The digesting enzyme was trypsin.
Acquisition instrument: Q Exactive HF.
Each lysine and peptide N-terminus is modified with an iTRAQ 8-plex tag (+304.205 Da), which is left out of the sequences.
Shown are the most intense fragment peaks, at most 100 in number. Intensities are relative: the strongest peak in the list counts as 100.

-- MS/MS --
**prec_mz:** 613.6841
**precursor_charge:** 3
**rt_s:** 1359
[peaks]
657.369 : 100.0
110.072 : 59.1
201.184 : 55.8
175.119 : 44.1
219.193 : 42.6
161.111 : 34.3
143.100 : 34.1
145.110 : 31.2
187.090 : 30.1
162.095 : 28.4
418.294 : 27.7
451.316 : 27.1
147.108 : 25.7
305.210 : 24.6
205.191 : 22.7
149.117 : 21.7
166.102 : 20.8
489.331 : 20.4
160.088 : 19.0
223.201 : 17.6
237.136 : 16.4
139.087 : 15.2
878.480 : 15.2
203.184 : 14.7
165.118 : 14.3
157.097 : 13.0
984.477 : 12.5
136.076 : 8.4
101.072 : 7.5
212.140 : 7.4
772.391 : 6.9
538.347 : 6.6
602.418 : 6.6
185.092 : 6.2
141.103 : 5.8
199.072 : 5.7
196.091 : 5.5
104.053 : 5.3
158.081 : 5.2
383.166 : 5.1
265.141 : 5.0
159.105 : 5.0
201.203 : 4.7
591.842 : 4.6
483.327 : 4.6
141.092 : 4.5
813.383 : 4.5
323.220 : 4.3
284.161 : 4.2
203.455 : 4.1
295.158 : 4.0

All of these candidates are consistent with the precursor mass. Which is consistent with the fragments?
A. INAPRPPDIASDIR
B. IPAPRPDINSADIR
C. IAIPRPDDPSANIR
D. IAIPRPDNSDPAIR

Selected: C, IAIPRPDDPSANIR.

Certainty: very high, 99%
Ion assignments: 175.12 y1; 418.29 b1; 489.33 b2; 591.84 b8^2; 602.42 b3; 657.37 y6; 772.39 y7; 984.48 y9